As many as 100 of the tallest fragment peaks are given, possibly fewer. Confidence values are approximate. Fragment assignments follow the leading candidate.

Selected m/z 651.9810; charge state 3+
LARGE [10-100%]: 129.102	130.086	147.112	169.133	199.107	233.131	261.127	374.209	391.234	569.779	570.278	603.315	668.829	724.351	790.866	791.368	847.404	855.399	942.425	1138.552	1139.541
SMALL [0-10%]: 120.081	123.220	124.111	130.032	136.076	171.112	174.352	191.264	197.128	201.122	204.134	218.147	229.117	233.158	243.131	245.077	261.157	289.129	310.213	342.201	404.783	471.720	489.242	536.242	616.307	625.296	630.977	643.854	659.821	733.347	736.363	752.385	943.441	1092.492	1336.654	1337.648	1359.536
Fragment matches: 147.112 y1, 391.234 y3, 603.315 y5, 855.399 y7, 942.425 y8, 471.720 y8^2, 1138.552 y10, 569.779 y10^2, 1336.654 y12, 668.829 y12^2, 733.347 y13^2, 790.866 y14^2, 847.404 y15^2, 261.127 b2, 374.209 b3, 129.102 y1-18, 130.086 y1-17, 659.821 y12-18^2, 724.351 y13-18^2, 197.128 b2-64, 310.213 b3-64, 752.385 b7-64, 233.131 a2, 171.112 internal PT-28, 199.107 internal PT, 201.122 internal ID-28, 229.117 internal ID, 245.077 internal DE, 342.201 internal IID, 536.242 internal PVSHD, 570.278 y10^2 isotope, 791.368 y14^2 isotope, 1337.648 y12 isotope
Possible identities:
  M[Oxidation]IIDEPTPVSHDPDMIK (confident)
Chemical formula: C84H136N20O29S2
Theoretical neutral mass: 1952.9224 Da
Backbone bonds with an ion: 10 of 16
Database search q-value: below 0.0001
Protein match: Helicase ATP-binding domain-containing protein (drh-3, Q93413)
Protein positions: 70-86
Protein's organism: Caenorhabditis elegans
Observed mass: 1952.921 Da
Stretches of unproven order: M1-I2, P6-T7, P8-V9, H11-D12, P13-D14, M15-I16

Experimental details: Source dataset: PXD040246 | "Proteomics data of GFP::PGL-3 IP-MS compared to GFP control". Species sampled: Caenorhabditis elegans. Sample conditions: material: embryos; treatment: heat stress (26 °C); extract: GFP-Trap immunoprecipitation. Enzyme used for proteolysis: trypsin. The instrument in this experiment was Orbitrap Exploris 480; ions were fragmented by HCD.